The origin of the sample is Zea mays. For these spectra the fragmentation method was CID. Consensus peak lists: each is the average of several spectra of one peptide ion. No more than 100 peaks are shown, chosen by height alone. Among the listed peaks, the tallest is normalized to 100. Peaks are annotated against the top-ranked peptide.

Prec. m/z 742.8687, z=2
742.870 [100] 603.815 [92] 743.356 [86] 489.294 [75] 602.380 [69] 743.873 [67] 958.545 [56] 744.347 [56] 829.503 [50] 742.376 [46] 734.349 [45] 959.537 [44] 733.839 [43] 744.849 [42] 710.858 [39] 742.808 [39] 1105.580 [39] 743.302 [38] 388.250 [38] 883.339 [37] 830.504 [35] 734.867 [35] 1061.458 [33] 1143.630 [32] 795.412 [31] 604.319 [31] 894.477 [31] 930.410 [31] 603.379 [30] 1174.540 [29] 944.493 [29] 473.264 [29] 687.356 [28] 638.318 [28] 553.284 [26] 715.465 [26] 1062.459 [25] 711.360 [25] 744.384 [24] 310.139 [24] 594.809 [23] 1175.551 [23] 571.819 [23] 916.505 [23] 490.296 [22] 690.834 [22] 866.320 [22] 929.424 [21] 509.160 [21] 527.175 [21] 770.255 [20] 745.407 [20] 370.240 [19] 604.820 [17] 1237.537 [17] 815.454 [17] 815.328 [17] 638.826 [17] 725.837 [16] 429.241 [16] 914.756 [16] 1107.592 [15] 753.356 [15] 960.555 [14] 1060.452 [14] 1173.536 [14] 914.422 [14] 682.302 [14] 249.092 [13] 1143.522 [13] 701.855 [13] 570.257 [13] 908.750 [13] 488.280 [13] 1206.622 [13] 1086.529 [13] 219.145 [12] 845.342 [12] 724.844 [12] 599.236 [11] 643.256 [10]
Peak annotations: y3 +QLK = 388.250, y4 +T = 489.294, y5 +L = 602.380, y6 +I = 715.465, y7 +N = 829.503, y8 +E = 958.545, y9 +M(+15.99) = 1105.580, y10 +T = 1206.622, y10++ = 603.815, b4 = 527.175, b6 +EN = 770.255, b7 +I = 883.339, y3-H2O = 370.240, y10-CH4SO++ = 571.819, y10-H2O++ = 594.809, b4-H2O = 509.160, b7-NH3 = 866.320, precursor-CH4SO++ = 710.858, precursor-NH3++ = 734.349, y4 iso1 = 490.296, y5 iso1 = 603.379, y10++ iso1 = 604.319, y10++ iso2 = 604.820, precursor-CH4SO++ iso1 = 711.360, y7 iso1 = 830.504, y8 iso1 = 959.537, y8 iso2 = 960.555
Assignment: DYTM(+15.99)ENILTQLK, 0.99
Modified residues: oxidation on M4
Formula: C64H105N15O23S
Share of listed intensity explained: 40%
Backbone bonds with an ion: 8 of 11
Stretches of unproven order: D1-Y2, Q10-K12